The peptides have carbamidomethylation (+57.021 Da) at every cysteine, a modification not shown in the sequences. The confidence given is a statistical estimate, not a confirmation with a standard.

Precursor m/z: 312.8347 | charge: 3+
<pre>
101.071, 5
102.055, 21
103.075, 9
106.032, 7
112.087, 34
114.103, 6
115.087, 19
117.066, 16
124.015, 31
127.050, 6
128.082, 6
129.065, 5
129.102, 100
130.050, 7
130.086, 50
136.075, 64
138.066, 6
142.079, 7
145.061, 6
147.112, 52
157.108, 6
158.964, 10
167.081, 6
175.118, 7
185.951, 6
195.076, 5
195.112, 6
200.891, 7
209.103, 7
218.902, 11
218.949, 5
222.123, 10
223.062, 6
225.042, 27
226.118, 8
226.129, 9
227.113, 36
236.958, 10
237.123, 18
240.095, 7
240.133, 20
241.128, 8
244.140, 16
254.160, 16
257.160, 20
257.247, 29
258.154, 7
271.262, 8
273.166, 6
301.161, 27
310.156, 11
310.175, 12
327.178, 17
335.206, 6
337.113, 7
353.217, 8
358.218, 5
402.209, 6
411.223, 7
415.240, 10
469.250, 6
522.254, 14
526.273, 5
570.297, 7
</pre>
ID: GSRPQTYK - 99%
Modifications: none | Theoretical neutral mass: 935.4825 Da | Mass error: -0.2 ppm | Matched intensity: 46% | Bond coverage: 5 of 7 | Observed mass: 935.482 Da
Interpreted peaks: 101.071 immonium Q, 112.087 immonium R-NH3, 117.066 a(2), 127.050 b(2)-H2O, 129.102 y(1)-H2O, 130.086 y(1)-NH3, 136.075 immonium Y, 142.079 b(3)-H2O 2+, 145.061 b(2), 147.112 y(1), 273.166 a(3), 301.161 b(3), 310.156 y(5)-NH3 2+, 310.175 y(2), 411.223 y(3), 469.250 internal-SRPQ, 522.254 y(4)-NH3, 526.273 b(5)

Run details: The specimen is from Rattus norvegicus. Conditions of this sample: method: nanoLC-MS/MS, data-dependent acquisition, label-free. The peptides result from digestion with trypsin.